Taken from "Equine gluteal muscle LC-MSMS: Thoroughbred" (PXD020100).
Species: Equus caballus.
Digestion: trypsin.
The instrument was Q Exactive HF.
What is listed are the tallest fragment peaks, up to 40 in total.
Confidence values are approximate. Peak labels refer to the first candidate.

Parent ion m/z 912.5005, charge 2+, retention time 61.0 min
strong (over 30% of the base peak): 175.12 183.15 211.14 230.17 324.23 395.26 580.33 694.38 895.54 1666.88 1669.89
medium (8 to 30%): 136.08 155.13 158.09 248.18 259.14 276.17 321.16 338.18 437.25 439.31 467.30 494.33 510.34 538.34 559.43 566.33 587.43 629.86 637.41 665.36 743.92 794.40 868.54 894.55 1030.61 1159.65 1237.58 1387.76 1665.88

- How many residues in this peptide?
  It contains 10 residues.

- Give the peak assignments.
  175.12 y1, 338.18 y2, 437.25 y3, 665.36 y5, 794.40 y6, 1237.58 y9, 587.43 b1, 1030.61 b4, 1159.65 b5, 580.33 b5 2+, 629.86 b6 2+, 1387.76 b7, 694.38 b7 2+, 743.92 b8 2+, 158.09 y1-NH3, 321.16 y2-NH3, 559.43 a1, 136.08 imm Y, 230.17 whole tag

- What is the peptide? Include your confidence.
  [+229.1629]-K[+229.1629]WQEEVEVYR
Probability: 0.99